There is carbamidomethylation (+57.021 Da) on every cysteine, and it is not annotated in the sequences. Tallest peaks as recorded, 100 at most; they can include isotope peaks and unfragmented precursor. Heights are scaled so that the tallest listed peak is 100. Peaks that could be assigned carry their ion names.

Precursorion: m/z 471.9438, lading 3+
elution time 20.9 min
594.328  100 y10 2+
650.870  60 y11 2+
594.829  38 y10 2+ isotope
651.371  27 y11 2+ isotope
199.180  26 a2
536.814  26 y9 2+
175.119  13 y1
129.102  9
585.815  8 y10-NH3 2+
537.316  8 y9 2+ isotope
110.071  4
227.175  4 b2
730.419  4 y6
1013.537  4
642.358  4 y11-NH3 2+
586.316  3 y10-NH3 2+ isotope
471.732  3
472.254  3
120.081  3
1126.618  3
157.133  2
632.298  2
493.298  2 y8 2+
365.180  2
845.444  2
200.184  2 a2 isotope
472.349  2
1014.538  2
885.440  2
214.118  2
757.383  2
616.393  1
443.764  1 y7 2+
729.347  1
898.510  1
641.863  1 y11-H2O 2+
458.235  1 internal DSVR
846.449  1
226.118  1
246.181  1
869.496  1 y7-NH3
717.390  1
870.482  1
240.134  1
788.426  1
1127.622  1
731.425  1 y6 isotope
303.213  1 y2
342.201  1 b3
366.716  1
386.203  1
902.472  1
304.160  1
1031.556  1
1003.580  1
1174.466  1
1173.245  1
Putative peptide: IIDSVRGELQKR [99%]
Molecular formula: C60H108N20O19
Mass error: -0.3 ppm
From protein: Cytoplasmic dynein 1 heavy chain 1 (DYNC1H1, Q14204)
Residues: 2287-2298
Precursor neutral mass: 1412.810 Da
Stretches of unproven order: G7-Q10

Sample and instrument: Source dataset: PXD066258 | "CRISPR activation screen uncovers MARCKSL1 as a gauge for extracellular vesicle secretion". The sample was obtained from Homo sapiens. Protein cleavage by trypsin. Ions fragmented via HCD.